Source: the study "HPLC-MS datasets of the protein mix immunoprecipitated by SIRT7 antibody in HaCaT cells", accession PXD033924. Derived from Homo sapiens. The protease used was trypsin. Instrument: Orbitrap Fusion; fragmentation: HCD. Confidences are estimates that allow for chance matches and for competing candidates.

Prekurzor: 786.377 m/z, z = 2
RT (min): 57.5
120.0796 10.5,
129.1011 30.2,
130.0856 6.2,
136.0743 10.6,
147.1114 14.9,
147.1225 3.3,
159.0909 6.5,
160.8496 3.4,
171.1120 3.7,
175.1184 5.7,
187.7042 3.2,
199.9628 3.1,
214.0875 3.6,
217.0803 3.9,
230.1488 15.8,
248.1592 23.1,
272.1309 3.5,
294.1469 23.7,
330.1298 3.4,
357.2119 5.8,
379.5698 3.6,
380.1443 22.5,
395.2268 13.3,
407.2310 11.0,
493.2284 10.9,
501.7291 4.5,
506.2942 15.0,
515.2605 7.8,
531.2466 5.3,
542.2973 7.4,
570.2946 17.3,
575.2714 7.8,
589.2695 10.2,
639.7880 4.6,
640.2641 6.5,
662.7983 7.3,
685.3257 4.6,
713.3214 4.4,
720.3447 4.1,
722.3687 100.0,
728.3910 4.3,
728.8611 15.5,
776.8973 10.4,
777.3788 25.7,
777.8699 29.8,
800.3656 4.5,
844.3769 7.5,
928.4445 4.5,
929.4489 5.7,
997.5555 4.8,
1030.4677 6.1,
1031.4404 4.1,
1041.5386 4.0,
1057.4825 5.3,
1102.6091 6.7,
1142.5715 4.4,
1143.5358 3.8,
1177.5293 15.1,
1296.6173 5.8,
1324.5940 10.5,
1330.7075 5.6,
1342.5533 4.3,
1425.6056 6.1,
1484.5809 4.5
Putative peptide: N[+0.9840]RKDAEEWFFTK - firm
Modified residues: deamidation on N1 | Formula: C72H102N18O22 | Calculated mass: 1570.7416 Da | Matched intensity: 44% | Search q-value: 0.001 | Protein: Keratin, type I cytoskeletal 14 (KRT14, P02533) | Organism: Homo sapiens
Peak assignments:
147.1114 → y1
248.1592 → y2
395.2268 → y3
542.2973 → y4
728.3910 → y5
1057.4825 → y8
728.8611 → y11^2+
272.1309 → b2
515.2605 → b4
844.3769 → b7
1030.4677 → b8
1177.5293 → b9
589.2695 → b9^2+
1324.5940 → b10
662.7983 → b10^2+
713.3214 → b11^2+
129.1011 → y1-H2O
130.0856 → y1-NH3
230.1488 → y2-H2O
720.3447 → y11-NH3^2+
777.3788 → prec-H2O^2+
777.8699 → prec-NH3^2+
330.1298 → internal AEE
120.0796 → imm F
159.0909 → imm W